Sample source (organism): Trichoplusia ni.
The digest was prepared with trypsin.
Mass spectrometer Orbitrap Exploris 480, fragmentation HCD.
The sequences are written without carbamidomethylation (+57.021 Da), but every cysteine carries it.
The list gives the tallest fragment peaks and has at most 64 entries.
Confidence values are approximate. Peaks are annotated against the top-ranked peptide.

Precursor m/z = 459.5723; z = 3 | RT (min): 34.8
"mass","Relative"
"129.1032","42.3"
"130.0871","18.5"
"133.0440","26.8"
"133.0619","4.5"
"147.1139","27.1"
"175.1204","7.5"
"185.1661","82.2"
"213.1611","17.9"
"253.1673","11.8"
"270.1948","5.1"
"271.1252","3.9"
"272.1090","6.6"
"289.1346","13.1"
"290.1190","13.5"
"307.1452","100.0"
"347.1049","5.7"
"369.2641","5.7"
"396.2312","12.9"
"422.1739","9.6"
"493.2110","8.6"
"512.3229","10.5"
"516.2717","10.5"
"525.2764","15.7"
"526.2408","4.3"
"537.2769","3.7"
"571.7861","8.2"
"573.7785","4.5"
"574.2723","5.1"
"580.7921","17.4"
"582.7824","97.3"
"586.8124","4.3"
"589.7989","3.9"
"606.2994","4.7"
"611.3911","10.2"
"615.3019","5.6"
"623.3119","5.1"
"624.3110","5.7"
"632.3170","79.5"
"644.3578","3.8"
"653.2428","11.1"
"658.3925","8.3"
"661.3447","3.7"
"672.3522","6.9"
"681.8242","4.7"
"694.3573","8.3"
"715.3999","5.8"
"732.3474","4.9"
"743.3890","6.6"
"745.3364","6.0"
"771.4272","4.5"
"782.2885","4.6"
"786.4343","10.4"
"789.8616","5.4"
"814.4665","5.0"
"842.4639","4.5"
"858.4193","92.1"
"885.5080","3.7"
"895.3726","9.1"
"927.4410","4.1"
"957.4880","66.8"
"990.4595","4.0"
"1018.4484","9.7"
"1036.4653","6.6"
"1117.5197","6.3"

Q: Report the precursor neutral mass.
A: By the relation M = (m/z − 1.00728) × 3, M is 1375.695 Da.

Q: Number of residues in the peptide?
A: 11 residues.

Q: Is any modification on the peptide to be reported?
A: No reportable modification.

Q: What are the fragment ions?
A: y1 at 147.1139, y2 at 307.1452, y3 at 422.1739, y4 at 493.2110, y5 at 653.2428, y6 at 782.2885, y7 at 895.3726, y8^2+ at 526.2408, y9^2+ at 582.7824, y10^2+ at 632.3170, b2 at 213.1611, y1-H2O at 129.1032, y1-NH3 at 130.0871, y2-H2O at 289.1346, y2-NH3 at 290.1190, y9-H2O^2+ at 573.7785, y9-NH3^2+ at 574.2723, y10-H2O^2+ at 623.3119, a2 at 185.1661, internal-LR at 270.1948, internal-CAD at 347.1049, internal-VLR at 369.2641, internal-LRLE at 512.3229, imm. C(cam) at 133.0440

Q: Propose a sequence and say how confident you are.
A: IVLRLECADCK - 99%

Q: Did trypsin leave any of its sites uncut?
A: 1, located after R4.